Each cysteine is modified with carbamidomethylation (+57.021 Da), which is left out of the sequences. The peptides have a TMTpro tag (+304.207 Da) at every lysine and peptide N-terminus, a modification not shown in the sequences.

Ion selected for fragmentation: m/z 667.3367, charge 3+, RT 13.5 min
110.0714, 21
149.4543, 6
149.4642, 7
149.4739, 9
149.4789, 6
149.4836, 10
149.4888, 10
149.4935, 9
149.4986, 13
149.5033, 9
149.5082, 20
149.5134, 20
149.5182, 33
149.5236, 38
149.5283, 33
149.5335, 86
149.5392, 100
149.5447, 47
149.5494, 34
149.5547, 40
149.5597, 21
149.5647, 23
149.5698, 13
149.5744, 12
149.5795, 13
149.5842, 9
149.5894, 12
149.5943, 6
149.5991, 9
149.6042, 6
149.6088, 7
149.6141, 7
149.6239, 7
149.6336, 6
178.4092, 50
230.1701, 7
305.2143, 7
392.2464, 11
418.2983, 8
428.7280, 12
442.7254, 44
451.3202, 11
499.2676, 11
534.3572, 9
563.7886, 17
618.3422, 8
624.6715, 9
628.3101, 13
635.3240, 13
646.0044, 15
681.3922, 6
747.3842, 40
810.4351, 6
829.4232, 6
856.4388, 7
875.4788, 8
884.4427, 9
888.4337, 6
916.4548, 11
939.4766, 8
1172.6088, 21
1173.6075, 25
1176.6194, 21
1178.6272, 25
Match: SPEEHLEEM(ox)M(ox)K - very strong
Modified residues: oxidation on M9 and oxidation on M10 | Calculated mass: 1998.9888 Da | Mass error: -0.2 ppm | Matched intensity: 21% | Bonds covered: 8 of 10 | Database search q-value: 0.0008 | Protein match: Tyrosine-protein kinase BAZ1B (BAZ1B, Q9UIG0) | Position in protein: 361-371 | Taxon: Homo sapiens | Observed mass: 1998.988 Da | Order not fixed by the main ion series: P2-E3
Annotation: 451.3202 y1 | 392.2464 b1 | 618.3422 b3 | 747.3842 b4 | 884.4427 b5 | 442.7254 b5++ | 499.2676 b6++ | 563.7886 b7++ | 628.3101 b8++ | 534.3572 y2-CH4SO | 681.3922 y3-CH4SO | 810.4351 y4-CH4SO | 939.4766 y5-CH4SO | 646.0044 precursor-CH4SO+++ | 110.0714 Imm-H | 305.2143 whole tag

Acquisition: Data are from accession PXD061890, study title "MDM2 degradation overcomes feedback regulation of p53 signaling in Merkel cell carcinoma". Derived from Homo sapiens. Digestion enzyme: trypsin. Measured on Orbitrap Fusion Lumos (HCD).